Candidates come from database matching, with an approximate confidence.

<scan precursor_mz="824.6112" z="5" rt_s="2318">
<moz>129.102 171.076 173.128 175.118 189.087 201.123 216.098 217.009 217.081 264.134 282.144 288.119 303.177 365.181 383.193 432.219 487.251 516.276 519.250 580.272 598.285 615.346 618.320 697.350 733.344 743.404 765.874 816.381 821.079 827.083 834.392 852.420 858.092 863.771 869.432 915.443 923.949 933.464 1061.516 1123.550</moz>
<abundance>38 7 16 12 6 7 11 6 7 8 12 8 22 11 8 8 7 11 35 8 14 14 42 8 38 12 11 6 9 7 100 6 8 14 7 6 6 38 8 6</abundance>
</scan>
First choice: KTSQAVQPESRPVEAEKPSPAQDQPPSTSQVTDVSEQR, 90%
Mods: none; Molecular formula: C171H280N52O66; Monoisotopic mass: 4118.0152 Da; Intensity explained: 81%; Backbone bonds with an ion: 15 of 37; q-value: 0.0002; Protein: Uncharacterized protein (ALT_1480, A0AAN4T7Y0); Measured neutral mass: 4118.020 Da; Order not fixed by the main ion series: K1-A5, P8-E16, K17-D23, P25-S29
Annotation: 175.118 -> y1, 303.177 -> y2, 432.219 -> y3, 519.250 -> y4, 618.320 -> y5, 733.344 -> y6, 834.392 -> y7, 933.464 -> y8, 1061.516 -> y9, 765.874 -> y14++, 516.276 -> b5, 615.346 -> b6, 743.404 -> b7, 869.432 -> b16++, 821.079 -> b23+++, 863.771 -> b24+++, 816.381 -> y7-H2O, 915.443 -> y8-H2O, 171.076 -> internal-TS-H2O, 173.128 -> internal-VT-CO, 189.087 -> internal-TS, 201.123 -> internal-VT, 216.098 -> internal-SQ, 217.081 -> internal-ES, 264.134 -> internal-PSP-H2O, 282.144 -> internal-PSP, 383.193 -> internal-PPST, 598.285 -> internal-PPSTSQ

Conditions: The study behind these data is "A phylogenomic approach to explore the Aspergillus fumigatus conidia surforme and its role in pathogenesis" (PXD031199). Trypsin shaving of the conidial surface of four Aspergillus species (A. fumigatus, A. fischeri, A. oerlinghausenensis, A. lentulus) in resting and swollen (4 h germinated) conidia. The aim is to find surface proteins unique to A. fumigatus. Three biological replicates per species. Conditions of this sample: material: conidial surface peptides (trypsin shaving); medium: potato dextrose agar. The proteins underwent trypsin digestion. Mass spectrometer: Q Exactive HF.